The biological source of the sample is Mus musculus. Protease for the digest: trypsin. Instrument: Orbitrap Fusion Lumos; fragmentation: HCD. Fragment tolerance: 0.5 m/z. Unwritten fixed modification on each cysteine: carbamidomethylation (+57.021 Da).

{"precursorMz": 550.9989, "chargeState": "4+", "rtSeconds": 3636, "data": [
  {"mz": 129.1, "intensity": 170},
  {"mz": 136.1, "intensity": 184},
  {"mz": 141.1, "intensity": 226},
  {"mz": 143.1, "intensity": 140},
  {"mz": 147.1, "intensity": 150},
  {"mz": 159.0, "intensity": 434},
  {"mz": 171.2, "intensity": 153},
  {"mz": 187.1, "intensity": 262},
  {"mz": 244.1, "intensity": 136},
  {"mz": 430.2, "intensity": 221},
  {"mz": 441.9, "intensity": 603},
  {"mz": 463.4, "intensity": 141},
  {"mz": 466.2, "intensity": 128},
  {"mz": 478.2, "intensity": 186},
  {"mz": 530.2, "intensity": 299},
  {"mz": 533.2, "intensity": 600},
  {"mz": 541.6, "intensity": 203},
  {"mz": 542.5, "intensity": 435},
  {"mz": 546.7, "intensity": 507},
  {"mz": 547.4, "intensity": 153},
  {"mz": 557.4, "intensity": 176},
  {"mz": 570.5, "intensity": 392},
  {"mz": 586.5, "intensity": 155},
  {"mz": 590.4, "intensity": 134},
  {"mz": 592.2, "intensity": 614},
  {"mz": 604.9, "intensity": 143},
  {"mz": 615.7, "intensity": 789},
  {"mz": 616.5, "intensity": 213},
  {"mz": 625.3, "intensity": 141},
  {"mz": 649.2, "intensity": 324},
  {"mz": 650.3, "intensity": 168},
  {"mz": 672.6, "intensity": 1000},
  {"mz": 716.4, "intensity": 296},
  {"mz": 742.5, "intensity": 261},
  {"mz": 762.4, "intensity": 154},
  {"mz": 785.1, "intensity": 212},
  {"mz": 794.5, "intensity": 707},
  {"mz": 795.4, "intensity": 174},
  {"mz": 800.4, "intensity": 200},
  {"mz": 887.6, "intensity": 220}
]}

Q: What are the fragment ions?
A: 625.3 [y5], 441.9 [y7++ +PC], 590.4 [y9++ +CH], 716.4 [y11++ +HD], 478.2 [y11+++], 794.5 [y13++ +GV], 530.2 [y13+++], 887.6 [y14++ +W], 615.7 [y15+++ +A], 672.6 [y17+++ +GL], 187.1 [b2 +GE], 244.1 [b3 +G], 592.2 [b11++ or y14+++], 546.7 [prec-H2O++++], 159.0 [immonium W]

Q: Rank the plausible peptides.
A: GEGLAWGVHDCHPCAEHLR
Estimated probability: 99%
Next best: none

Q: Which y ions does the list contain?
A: y5, y7, y9, y11, y13, y14, y15 and y17.

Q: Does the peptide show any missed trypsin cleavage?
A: None.

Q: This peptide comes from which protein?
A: Latent-transforming growth factor beta-binding protein 4 (Ltbp4, Q8K4G1), residues 313 to 331.

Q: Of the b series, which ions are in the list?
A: b2 and b3.